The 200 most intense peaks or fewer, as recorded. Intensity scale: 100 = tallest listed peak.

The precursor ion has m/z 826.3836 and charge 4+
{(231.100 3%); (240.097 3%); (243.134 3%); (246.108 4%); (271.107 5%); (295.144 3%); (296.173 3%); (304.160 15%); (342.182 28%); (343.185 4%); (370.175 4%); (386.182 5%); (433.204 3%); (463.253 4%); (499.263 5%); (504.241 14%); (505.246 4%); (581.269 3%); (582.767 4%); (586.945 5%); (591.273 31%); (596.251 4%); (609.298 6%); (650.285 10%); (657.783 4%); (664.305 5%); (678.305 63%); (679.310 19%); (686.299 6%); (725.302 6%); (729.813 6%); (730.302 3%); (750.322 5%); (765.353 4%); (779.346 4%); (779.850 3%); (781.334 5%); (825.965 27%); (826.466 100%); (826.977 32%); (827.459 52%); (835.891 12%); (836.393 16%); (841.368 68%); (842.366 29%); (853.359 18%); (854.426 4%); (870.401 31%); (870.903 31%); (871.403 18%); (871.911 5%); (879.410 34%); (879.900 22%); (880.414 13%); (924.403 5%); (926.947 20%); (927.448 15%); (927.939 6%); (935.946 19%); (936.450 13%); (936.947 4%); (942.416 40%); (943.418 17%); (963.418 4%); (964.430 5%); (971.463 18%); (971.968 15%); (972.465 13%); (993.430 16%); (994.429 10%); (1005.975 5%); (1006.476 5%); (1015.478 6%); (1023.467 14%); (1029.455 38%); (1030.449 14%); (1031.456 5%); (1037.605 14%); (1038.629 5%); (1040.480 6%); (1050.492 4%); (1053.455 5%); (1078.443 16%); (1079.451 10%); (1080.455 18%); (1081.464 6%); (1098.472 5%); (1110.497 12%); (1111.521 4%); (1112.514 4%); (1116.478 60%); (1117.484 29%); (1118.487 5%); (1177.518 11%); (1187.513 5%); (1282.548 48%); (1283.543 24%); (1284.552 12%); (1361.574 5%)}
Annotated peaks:
304.16: y2 +ER
433.20: y3 +E
504.24: y4 +A
591.27: y5 +S
678.31: y6 +S
841.37: y7 +Y
942.42: y8 +T
1029.46: y9 +S
1116.48: y10 +S
1187.51: y11 +A
1361.57: y13 +SS
650.29: b6
963.42: b9 +PTD
1078.44: b10 +D
1177.52: b11 +V
657.78: b12++ +H
686.30: b13++ +G
729.81: b14++ +S
779.35: b15++ +V
835.89: b16++ +L
879.41: b17++ +S
935.95: b18++ +L
971.46: b19++ +A
924.40: y8-H2O
1098.47: y10-H2O
870.40: b17-H2O++
926.95: b18-H2O++
1005.98: b20-H2O++
246.11: ASS internal
505.25: y4 isotope
679.31: y6 isotope
779.85: b15++ isotope
836.39: b16++ isotope
842.37: y7 isotope
870.90: b17-H2O++ isotope
871.40: b17-H2O++ 2nd isotope
871.91: b17-H2O++ 3rd isotope
927.45: b18-H2O++ isotope
936.45: b18++ isotope
936.95: b18++ 2nd isotope
943.42: y8 isotope
964.43: b9 isotope
971.97: b19++ isotope
972.47: b19++ 2nd isotope
1006.48: b20-H2O++ isotope
1030.45: y9 isotope
1031.46: y9 2nd isotope
1079.45: b10 isotope
1117.48: y10 isotope
1118.49: y10 2nd isotope
Rank 1: SGSFRDPTDDVHGSVLSLASSASSTYSSAEER
Confidence: 99%
Mods: none | Chemical formula: C136H212N40O56 | Mass error: +2.5 ppm | Backbone bonds with an ion: 22 of 31 | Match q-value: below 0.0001 | Source protein: Neuron navigator 1 (Nav1, Q8CH77) | Residues: 1044-1075 | Observed mass: 3301.505 Da

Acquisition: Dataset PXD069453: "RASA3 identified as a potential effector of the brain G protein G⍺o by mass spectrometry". The sample derives from Mus musculus. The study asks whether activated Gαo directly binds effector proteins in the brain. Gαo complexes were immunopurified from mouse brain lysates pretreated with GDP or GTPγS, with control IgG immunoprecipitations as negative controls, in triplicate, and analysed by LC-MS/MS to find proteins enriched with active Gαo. Digestion protease: trypsin. The experiment used Q Exactive Plus as its mass spectrometer.